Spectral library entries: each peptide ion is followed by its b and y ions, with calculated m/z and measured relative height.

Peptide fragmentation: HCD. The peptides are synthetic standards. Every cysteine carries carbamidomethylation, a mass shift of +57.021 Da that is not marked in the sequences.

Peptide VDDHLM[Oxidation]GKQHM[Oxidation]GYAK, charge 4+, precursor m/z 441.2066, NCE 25
554.917:1.00 (y14+++)
516.575:0.19 (y13+++)
478.232:0.08 (y12+++)
648.315:0.04 (y11++)
215.103:0.03 (b2)
591.773:0.03 (y10++)
147.113:0.02 (y1)
438.235:0.02 (y4)
518.256:0.02 (y9++)
585.270:0.02 (y5)
432.546:0.01 (y11+++)
589.275:0.01 (b10++)

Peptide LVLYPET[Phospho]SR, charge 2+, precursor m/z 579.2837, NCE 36
213.160:1.00 (b2)
669.260:0.37 (y5)
262.151:0.26 (y2)
335.134:0.26 (y5++)
326.244:0.17 (b3)
175.119:0.11 (y1)
832.324:0.09 (y6)
945.408:0.08 (y7)
416.665:0.02 (y6++)
443.165:0.02 (y3)

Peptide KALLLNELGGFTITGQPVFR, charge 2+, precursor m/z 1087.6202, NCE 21
518.309:1.00 (y4)
1279.679:0.79 (y12)
895.561:0.71 (b8)
804.436:0.49 (y7)
782.477:0.46 (b7)
1018.568:0.43 (y9)
1656.932:0.43 (b16)
1392.763:0.38 (y13)
539.392:0.36 (b5)
175.119:0.33 (y1)
1156.672:0.31 (b11)
426.307:0.28 (b4)
1370.804:0.28 (b13)
1222.658:0.26 (y11)
703.389:0.25 (y6)
952.583:0.25 (b9)
322.187:0.21 (y2)
1023.573:0.20 (y19++)
1165.636:0.18 (y10)
1521.806:0.16 (y14)
917.520:0.15 (y8)
1009.604:0.15 (b10)
1257.720:0.15 (b12)
1748.933:0.15 (y16)
653.434:0.13 (b6)
313.223:0.11 (b3)
988.054:0.11 (y18++)
1471.852:0.11 (b14)
1853.053:0.11 (b18)

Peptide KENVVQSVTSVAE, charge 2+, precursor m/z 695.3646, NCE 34
219.098:1.00 (y2)
148.060:0.65 (y1)
785.415:0.29 (b7)
570.325:0.27 (b5)
471.256:0.23 (b4)
884.484:0.21 (b8)
393.211:0.20 (b7++)
698.383:0.20 (b6)
493.269:0.17 (b9++)
1072.563:0.15 (b10)
442.745:0.10 (b8++)
258.145:0.09 (b2)
985.531:0.08 (b9)
349.695:0.07 (b6++)
318.166:0.06 (y3)
372.188:0.05 (b3)
536.785:0.05 (b10++)
1171.632:0.05 (b11)
405.198:0.03 (y4)
506.246:0.03 (y5)
1242.669:0.01 (b12)

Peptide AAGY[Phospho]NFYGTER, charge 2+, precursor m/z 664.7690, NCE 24
462.231:1.00 (y4)
625.294:0.97 (y5)
593.732:0.84 (y9++)
629.250:0.55 (y10++)
886.405:0.51 (y7)
1186.456:0.49 (y9)
772.362:0.45 (y6)
443.133:0.27 (b4)
143.081:0.23 (b2)
704.244:0.20 (b6)
1129.435:0.18 (y8)
557.176:0.15 (b5)
867.307:0.15 (b7)
304.162:0.14 (y2)
200.103:0.13 (b3)
175.119:0.11 (y1)
405.209:0.11 (y3)
924.329:0.03 (b8)
1154.419:0.02 (b10)
1025.376:0.01 (b9)
1257.494:0.01 (y10)

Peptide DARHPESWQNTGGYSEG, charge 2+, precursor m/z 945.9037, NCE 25
908.388:1.00 (b16++)
800.350:0.92 (b14++)
480.231:0.68 (b4)
843.866:0.68 (b15++)
718.819:0.48 (b13++)
706.327:0.37 (b6)
888.390:0.32 (y16++)
979.438:0.32 (b8)
1107.497:0.32 (b9)
343.172:0.19 (b3)
670.268:0.19 (y7)
569.220:0.17 (y6)
1221.540:0.17 (b10)
784.311:0.16 (y8)
912.369:0.16 (y9)
292.114:0.14 (y3)
690.308:0.14 (b12++)
1411.576:0.13 (y13)
661.797:0.11 (b11++)
793.359:0.11 (b7)
1322.587:0.10 (b11)
187.071:0.09 (b2)
455.177:0.08 (y4)
1379.609:0.08 (b12)
611.273:0.07 (b10++)
852.872:0.07 (y15++)
1098.449:0.07 (y10)
512.199:0.06 (y5)
1185.481:0.05 (y11)
1436.630:0.04 (b13)
205.082:0.02 (y2)

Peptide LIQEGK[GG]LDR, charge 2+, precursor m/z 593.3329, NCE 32
959.490:1.00 (y7)
831.432:0.53 (y6)
702.389:0.35 (y5)
175.119:0.18 (y1)
227.175:0.12 (b2)
403.230:0.08 (y3)
480.249:0.08 (y7++)
536.791:0.07 (y8++)
290.146:0.06 (y2)
355.234:0.06 (b3)
1072.575:0.06 (y8)
645.368:0.04 (y4)
323.188:0.03 (y4++)

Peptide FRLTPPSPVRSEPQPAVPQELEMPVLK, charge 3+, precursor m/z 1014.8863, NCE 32
930.510:1.00 (b17++)
1228.650:0.59 (b22++)
456.318:0.51 (y4)
1294.171:0.41 (b23++)
260.197:0.30 (y2)
1107.587:0.24 (b20++)
684.375:0.22 (b12++)
796.931:0.19 (b14++)
587.359:0.16 (y5)
147.113:0.14 (y1)
880.976:0.14 (b16++)
1183.639:0.14 (y10)
1214.649:0.14 (y22++)
1392.231:0.14 (b25++)
1043.066:0.08 (b19++)
1164.129:0.08 (b21++)
1448.773:0.08 (b26++)
304.177:0.05 (b2)
518.309:0.05 (b4)
1263.175:0.05 (y23++)
576.338:0.03 (b10++)
716.401:0.03 (y6)
1675.909:0.03 (y15)

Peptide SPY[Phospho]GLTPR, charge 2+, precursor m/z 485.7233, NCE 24
442.207:1.00 (y7++)
786.355:0.26 (y6)
543.325:0.17 (y5)
373.219:0.16 (y3)
272.172:0.15 (y2)
185.092:0.09 (b2)
598.227:0.08 (b5)
699.275:0.06 (b6)
485.143:0.04 (b4)
486.303:0.04 (y4)
428.122:0.03 (b3)
175.119:0.02 (y1)
883.407:0.02 (y7)

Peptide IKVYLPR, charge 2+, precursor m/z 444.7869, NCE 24
647.388:1.00 (y5)
388.245:0.45 (y6++)
548.319:0.38 (y4)
242.186:0.29 (b2)
341.255:0.11 (b3)
385.256:0.05 (y3)
272.172:0.04 (y2)
775.482:0.04 (y6)

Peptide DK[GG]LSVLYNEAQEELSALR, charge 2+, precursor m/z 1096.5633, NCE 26
1422.686:1.00 (y12)
1535.770:0.85 (y13)
1259.623:0.71 (y11)
657.357:0.59 (b5)
770.441:0.57 (b6)
471.256:0.55 (b3)
1721.870:0.38 (y15)
933.504:0.36 (b7)
1016.537:0.33 (y9)
446.272:0.30 (y4)
358.172:0.26 (b2)
1145.580:0.26 (y10)
817.441:0.23 (y7)
945.500:0.23 (y8)
1039.050:0.23 (y17++)
558.288:0.22 (b4)
1634.838:0.19 (y14)
175.119:0.16 (y1)
1176.589:0.14 (b9)
1834.954:0.14 (y16)
688.399:0.13 (y6)
559.356:0.12 (y5)
359.240:0.11 (y3)
288.203:0.10 (y2)
1047.547:0.10 (b8)
917.981:0.09 (y16++)
1247.627:0.09 (b10)
1375.685:0.09 (b11)
1504.728:0.06 (b12)
1746.854:0.05 (b14)

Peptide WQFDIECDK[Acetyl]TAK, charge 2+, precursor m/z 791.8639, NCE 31
1268.583:1.00 (y10)
893.403:0.53 (y7)
315.145:0.51 (b2)
1121.514:0.36 (y9)
764.361:0.32 (y6)
1006.487:0.29 (y8)
489.303:0.19 (y4)
604.330:0.11 (y5)
319.198:0.10 (y3)
577.241:0.06 (b4)
147.113:0.05 (y1)
218.150:0.05 (y2)
462.214:0.05 (b3)
690.325:0.05 (b5)
1396.641:0.05 (y11)